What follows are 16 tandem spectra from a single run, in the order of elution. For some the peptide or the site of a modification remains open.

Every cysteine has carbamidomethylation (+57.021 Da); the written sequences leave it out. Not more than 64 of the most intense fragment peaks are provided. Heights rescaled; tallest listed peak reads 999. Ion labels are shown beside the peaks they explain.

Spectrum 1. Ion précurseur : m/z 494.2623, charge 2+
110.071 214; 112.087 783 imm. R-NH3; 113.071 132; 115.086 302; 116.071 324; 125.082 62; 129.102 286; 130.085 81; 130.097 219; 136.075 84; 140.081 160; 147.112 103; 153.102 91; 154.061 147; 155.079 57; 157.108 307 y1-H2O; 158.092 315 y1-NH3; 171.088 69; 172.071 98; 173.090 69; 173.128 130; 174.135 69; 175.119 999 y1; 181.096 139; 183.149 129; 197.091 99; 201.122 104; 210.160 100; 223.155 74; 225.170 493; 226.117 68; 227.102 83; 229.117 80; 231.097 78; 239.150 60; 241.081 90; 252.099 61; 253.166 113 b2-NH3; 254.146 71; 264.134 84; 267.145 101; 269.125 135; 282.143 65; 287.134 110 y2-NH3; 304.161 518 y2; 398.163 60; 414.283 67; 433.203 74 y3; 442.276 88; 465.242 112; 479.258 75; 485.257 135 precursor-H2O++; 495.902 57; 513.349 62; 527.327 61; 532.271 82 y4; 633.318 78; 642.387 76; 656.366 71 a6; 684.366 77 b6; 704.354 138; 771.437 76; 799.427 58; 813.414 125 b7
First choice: RLGEVEER (80%); else something else (20%)

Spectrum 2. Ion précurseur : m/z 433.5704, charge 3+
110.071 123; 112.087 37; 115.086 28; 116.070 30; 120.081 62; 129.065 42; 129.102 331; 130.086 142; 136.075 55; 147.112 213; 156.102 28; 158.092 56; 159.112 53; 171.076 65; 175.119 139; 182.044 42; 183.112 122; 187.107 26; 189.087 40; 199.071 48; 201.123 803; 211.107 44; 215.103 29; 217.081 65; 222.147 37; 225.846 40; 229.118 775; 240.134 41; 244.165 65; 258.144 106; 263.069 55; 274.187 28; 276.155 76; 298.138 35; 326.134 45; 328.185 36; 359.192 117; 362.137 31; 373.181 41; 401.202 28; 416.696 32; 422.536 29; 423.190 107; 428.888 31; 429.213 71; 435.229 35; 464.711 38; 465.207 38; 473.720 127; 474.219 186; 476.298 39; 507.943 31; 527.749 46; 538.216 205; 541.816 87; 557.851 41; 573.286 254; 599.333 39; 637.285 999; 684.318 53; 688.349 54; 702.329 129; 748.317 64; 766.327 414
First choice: unassigned

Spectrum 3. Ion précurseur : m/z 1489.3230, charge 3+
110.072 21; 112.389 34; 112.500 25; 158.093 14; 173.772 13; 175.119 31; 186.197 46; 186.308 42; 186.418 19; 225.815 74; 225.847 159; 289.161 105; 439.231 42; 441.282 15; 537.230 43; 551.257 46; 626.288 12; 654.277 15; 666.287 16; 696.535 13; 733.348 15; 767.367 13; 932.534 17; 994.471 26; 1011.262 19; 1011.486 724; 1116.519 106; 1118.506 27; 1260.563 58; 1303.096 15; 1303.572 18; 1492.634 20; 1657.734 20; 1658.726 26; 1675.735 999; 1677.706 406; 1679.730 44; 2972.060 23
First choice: not identified

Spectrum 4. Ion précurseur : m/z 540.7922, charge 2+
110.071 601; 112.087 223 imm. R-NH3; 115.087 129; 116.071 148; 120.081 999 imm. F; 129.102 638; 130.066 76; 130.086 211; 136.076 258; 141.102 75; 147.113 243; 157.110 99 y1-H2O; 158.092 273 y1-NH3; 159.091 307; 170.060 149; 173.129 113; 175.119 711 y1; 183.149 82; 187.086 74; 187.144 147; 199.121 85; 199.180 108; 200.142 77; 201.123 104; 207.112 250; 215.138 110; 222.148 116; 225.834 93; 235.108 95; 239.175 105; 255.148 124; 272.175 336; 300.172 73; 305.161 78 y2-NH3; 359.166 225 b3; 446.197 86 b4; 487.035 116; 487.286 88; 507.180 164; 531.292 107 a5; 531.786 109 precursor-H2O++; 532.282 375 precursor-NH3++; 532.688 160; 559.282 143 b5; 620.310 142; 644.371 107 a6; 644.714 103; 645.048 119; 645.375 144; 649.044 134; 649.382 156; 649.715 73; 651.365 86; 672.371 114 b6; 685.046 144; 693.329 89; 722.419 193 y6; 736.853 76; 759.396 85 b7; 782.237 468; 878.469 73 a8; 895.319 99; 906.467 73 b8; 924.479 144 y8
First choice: RSDSLLSFR (99%)
Calculated mass: 1079.5724 Da | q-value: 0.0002 | Order taken from the database: S2-D3

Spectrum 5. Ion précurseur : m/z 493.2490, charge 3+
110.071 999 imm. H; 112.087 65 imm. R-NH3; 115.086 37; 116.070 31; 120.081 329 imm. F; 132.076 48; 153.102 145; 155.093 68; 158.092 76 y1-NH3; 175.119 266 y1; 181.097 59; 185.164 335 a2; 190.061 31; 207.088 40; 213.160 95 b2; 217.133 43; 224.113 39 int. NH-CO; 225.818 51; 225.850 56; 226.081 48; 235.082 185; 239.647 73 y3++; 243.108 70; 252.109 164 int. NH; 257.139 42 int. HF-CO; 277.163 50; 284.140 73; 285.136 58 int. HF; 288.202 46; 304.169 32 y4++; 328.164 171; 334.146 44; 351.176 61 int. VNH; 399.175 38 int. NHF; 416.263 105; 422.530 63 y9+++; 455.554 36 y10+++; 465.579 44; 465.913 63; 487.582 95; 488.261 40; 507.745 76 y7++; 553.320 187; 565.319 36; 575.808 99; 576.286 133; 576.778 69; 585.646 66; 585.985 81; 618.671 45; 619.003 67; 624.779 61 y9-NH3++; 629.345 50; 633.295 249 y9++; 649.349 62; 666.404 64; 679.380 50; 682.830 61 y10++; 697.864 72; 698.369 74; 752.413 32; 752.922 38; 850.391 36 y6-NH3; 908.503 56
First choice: LVNHFMEEFRR (99%)
Calculated mass: 1476.7296 Da | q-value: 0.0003 | Order taken from the database: N3-H4, F5-E7, F9-R10

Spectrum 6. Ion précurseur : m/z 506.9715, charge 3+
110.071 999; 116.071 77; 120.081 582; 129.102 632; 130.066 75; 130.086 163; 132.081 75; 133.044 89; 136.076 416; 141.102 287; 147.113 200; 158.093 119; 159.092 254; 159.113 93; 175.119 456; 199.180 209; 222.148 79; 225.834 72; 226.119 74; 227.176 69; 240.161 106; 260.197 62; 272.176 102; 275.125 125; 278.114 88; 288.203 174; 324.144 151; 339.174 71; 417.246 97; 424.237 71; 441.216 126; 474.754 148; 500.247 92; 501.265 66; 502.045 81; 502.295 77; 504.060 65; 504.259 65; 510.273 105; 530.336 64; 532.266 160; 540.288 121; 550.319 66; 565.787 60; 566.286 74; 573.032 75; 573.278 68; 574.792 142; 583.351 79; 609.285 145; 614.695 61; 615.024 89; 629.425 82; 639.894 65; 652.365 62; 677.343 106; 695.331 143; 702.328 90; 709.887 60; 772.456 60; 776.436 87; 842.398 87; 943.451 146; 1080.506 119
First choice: unknown

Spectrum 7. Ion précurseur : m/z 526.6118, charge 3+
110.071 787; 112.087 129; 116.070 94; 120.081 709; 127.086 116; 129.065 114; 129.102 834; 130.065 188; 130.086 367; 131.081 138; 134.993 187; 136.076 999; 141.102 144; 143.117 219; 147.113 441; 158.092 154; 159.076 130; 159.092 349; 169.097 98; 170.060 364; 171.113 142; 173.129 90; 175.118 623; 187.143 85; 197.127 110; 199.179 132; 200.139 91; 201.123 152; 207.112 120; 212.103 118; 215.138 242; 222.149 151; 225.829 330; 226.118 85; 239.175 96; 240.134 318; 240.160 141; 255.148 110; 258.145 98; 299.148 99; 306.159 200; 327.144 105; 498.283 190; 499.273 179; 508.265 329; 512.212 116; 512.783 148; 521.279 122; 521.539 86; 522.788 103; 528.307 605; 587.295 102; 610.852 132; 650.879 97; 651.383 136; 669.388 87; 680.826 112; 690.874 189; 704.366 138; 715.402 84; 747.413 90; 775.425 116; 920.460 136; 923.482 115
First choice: unassigned

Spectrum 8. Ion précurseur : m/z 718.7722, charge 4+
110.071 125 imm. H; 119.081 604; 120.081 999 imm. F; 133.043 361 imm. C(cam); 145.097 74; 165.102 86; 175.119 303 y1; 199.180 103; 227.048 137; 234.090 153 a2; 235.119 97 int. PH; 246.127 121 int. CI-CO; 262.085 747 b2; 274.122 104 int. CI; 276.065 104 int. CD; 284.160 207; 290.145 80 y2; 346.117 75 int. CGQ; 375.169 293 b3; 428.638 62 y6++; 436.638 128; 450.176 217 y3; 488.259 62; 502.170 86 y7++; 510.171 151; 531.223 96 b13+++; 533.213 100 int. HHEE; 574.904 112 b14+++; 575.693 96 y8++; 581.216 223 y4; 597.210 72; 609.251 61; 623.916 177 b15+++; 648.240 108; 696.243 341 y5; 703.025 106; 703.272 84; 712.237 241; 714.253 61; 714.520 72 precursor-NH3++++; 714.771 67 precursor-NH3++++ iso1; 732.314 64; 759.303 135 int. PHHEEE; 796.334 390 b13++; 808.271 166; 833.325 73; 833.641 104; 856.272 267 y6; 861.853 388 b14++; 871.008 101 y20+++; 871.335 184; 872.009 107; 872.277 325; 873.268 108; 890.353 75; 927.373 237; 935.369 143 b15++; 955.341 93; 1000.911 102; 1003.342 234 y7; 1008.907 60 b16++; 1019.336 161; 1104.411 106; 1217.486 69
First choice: TCIICGQPHHEEEMM[Oxidation]FCDMCDR (90%); else TCIICGQPHHEEEMMFCDM[Oxidation]CDR (10%)
These differ only in where the modification sits.
Calculated mass: 2871.0672 Da | Order taken from the database: T1-C2, I4-E13

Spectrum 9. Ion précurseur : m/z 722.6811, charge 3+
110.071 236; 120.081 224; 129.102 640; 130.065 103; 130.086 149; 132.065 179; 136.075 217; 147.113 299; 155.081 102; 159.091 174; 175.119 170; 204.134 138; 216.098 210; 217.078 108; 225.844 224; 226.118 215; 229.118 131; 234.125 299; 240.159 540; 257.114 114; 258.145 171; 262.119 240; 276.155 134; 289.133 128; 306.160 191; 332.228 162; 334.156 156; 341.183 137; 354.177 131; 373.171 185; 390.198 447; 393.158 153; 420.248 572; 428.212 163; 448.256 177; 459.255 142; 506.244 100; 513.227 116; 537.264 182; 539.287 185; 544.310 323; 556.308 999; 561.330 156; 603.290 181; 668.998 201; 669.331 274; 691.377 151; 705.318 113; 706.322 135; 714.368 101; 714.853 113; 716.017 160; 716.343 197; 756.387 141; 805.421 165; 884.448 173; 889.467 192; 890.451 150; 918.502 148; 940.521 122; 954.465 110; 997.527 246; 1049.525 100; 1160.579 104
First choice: unidentified

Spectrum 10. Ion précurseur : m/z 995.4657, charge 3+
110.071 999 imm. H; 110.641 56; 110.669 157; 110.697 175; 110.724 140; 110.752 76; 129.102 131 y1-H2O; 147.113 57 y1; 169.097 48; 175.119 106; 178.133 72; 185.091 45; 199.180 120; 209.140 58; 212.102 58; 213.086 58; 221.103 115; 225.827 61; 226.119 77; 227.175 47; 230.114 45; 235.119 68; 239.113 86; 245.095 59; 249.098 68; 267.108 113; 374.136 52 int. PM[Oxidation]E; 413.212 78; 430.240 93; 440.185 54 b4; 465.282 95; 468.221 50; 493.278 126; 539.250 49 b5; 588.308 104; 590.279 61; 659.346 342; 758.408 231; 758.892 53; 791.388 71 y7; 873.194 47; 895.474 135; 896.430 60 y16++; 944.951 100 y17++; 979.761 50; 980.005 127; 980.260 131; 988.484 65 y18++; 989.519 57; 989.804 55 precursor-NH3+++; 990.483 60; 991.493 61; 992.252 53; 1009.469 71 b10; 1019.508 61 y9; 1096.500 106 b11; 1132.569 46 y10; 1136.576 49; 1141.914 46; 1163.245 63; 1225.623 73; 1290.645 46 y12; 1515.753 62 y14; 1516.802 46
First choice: TSNHVGNGEISPM[Oxidation]EPQGTLDITQQDTAK (90%)
Calculated mass: 2983.3829 Da | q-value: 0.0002 | Order taken from the database: T1-H4, G6-I10, M13-E14, P15-Q16, G17-T18, D20-I21, T22-A27
Likely interfering peptide: LIEHPSSSHQM[Oxidation]LSEIRPQAIEQVQTQTHVASAPASR/4 at m/z 995.75, with y1 = 175.12, b2 = 227.18, y4 = 430.24, b4 = 493.28, y6 = 588.31, y7 = 659.35, y9 = 895.47, y12 = 1225.62

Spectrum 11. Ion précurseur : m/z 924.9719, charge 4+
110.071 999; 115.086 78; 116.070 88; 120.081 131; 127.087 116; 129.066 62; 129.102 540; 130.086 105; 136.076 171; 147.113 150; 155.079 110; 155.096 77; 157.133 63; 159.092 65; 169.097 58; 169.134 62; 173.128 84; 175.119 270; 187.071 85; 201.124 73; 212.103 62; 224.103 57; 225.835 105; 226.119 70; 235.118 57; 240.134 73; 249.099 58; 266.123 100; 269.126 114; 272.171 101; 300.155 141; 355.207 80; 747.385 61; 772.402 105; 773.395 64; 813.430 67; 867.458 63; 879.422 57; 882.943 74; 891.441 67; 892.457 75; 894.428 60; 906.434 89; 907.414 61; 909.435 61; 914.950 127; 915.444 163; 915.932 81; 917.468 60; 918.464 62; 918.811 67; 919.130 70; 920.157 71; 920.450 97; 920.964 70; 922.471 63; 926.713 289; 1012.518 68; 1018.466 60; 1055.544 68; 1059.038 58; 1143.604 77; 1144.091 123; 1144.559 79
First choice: no confident match

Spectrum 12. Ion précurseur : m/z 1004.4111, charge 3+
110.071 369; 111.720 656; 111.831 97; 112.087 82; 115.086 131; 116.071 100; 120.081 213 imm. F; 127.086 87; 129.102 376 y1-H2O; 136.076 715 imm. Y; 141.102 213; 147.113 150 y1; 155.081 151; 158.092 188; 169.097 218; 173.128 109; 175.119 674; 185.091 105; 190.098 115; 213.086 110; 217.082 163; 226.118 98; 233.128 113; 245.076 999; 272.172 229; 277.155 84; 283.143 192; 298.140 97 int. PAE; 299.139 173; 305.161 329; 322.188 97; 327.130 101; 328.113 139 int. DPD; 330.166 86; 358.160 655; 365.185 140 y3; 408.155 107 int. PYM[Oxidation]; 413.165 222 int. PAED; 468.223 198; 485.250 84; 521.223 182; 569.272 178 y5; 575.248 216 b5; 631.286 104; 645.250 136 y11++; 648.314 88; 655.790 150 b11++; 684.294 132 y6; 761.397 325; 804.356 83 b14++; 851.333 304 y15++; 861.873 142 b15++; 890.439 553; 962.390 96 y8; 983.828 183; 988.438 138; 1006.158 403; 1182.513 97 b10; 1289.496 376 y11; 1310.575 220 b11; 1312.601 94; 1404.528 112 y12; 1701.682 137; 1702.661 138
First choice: MEKGEPYM[Oxidation]SIQPAEDPDDYDDGFSMK (90%)
Calculated mass: 3010.2195 Da | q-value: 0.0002 | Order taken from the database: M1-E5, P6-I10, P12-E14, P16-D18, Y19-D20, G22-F23, S24-M25

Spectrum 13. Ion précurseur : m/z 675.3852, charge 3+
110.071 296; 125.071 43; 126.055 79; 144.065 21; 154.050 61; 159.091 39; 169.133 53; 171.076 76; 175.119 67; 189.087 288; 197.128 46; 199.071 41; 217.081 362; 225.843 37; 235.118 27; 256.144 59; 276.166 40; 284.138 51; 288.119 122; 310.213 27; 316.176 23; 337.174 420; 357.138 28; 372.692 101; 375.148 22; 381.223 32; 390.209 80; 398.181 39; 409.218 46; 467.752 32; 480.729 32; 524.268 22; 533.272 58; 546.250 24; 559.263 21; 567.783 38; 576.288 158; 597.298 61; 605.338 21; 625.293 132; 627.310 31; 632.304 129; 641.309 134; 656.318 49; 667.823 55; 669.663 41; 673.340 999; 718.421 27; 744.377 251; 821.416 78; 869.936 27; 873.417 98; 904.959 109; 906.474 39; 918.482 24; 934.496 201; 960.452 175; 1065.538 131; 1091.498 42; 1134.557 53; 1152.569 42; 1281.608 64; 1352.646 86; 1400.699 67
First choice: unassigned
Part of the spectrum fits: SEASLHPVLMSEAPWNTR/3 at m/z 675.66, with y1 = 175.12, b2 = 217.08, y2 = 276.17, b3 = 288.12, b4 = 375.15, y3 = 390.21, y4 = 576.29, b6 = 625.29, y5 = 673.34, y6 = 744.38, b8 = 821.42, y7 = 873.42, b9 = 934.50, y8 = 960.45, b10 = 1065.54, y9 = 1091.50, b11 = 1152.57, b12 = 1281.61, b13 = 1352.65, y12 = 1400.70

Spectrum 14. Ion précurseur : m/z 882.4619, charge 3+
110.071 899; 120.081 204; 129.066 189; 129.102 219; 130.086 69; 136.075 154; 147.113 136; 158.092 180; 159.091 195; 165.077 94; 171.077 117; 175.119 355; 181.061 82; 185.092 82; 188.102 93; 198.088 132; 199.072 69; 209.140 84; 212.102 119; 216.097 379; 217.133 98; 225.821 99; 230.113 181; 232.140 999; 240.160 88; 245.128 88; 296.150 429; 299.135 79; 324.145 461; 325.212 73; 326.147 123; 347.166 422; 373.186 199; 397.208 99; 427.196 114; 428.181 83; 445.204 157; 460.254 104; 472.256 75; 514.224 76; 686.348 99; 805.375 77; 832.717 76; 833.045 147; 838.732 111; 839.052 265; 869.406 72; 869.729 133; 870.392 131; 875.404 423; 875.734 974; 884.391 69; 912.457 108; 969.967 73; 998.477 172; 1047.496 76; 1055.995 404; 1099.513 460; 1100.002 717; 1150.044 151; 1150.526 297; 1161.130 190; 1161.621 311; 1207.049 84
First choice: no reliable match

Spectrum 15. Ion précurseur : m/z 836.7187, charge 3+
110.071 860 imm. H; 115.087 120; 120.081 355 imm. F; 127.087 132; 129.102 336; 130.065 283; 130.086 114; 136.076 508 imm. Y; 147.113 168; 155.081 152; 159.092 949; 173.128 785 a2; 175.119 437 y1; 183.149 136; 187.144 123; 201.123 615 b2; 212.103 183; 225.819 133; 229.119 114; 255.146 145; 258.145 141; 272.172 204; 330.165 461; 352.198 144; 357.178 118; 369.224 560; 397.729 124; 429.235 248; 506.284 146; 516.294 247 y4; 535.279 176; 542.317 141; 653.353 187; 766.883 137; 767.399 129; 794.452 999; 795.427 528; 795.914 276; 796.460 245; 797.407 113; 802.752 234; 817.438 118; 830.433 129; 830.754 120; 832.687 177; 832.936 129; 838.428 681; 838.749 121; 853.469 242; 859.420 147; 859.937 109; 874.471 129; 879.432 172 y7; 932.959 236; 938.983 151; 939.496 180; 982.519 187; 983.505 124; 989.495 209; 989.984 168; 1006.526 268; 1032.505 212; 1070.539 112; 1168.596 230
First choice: VTYHPDGPEGQAYDVDFTPPFR (30%); else something else (70%)

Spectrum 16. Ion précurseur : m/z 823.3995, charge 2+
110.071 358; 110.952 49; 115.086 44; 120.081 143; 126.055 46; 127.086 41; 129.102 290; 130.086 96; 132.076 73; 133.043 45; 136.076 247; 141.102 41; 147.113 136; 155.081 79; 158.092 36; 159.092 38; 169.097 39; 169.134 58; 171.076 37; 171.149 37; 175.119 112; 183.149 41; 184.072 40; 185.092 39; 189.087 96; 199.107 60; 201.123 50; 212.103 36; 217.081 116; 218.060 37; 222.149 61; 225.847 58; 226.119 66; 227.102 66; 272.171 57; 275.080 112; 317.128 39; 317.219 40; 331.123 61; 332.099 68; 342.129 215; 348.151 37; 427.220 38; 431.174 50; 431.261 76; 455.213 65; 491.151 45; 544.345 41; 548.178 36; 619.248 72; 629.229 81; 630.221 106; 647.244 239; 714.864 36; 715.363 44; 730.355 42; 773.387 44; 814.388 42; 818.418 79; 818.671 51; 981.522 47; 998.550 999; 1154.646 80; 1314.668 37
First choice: none found
Part of the spectrum fits: SENCGVPEDLLNGLK/2 at m/z 822.89, with y1 = 147.11, b2 = 217.08, y3 = 317.22, b3 = 331.12, y4 = 431.26, y5 = 544.35, b5 = 548.18, b6 = 647.24, y9 = 998.55, y11 = 1154.65, y12 = 1314.67

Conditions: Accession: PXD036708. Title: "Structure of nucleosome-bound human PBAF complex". Material from Homo sapiens was analysed. Recorded for this sample: strain: Expi293F; material: purified recombinant PBAF complex bound to acetylated nucleosome; treatment: DSS cross-linking with ADP-BeF3. For digestion, trypsin was used. Fragmentation was carried out by HCD, with Q Exactive as the instrument.